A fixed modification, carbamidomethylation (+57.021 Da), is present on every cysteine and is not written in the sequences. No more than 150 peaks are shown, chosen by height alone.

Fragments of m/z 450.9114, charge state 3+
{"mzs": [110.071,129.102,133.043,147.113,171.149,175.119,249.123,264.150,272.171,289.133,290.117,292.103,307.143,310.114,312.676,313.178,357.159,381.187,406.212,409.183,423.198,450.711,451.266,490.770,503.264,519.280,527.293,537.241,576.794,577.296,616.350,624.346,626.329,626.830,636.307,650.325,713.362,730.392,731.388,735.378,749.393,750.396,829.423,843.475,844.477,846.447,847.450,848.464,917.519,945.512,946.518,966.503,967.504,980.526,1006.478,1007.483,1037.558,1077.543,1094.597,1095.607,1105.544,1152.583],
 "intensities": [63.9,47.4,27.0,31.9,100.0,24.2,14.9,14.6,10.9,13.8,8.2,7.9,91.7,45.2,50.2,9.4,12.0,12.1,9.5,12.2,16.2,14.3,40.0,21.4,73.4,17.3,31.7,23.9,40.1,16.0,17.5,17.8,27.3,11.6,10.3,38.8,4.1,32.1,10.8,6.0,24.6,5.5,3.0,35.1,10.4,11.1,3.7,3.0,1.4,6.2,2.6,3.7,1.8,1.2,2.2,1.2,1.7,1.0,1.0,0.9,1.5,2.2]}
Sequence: VVDGHLNLPVCK - 0.99
Calculated monoisotopic mass: 1349.7126 Da
Taxon: Homo sapiens
Order not fixed by the main ion series: none
Peaks accounted for: Imm-H 110.071, y1-H2O+ 129.102, Imm-C(cam) 133.043, y1+ 147.113, a2+ 171.149, y2-H2O+ 289.133, y2-NH3+ 290.117, y2+ 307.143, int. DGH 310.114, int. PVC 357.159, y3+ 406.212, int. VDGH 409.183, int. DGHL 423.198, y8++ 490.770, y4+ 503.264, y9++ 519.280, y10++ 576.794, y10++ M+1 577.296, y5+ 616.350, y11++ 626.329, y11++ M+1 626.830, y6-NH3+ 713.362, y6+ 730.392, b7+ 735.378, y7+ 843.475, y7+ M+1 844.477, b8+ 848.464, a9+ 917.519, b9+ 945.512, b9+ M+1 946.518, y8+ 980.526, y9+ 1037.558, y10+ 1152.583

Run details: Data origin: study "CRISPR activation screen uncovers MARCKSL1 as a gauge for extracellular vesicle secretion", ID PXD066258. Sample: Homo sapiens. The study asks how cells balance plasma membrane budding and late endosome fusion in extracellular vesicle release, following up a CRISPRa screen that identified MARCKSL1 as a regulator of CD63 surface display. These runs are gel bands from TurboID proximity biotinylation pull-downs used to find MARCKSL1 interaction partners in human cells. Digestion was done with trypsin. Fragmentation technique: HCD.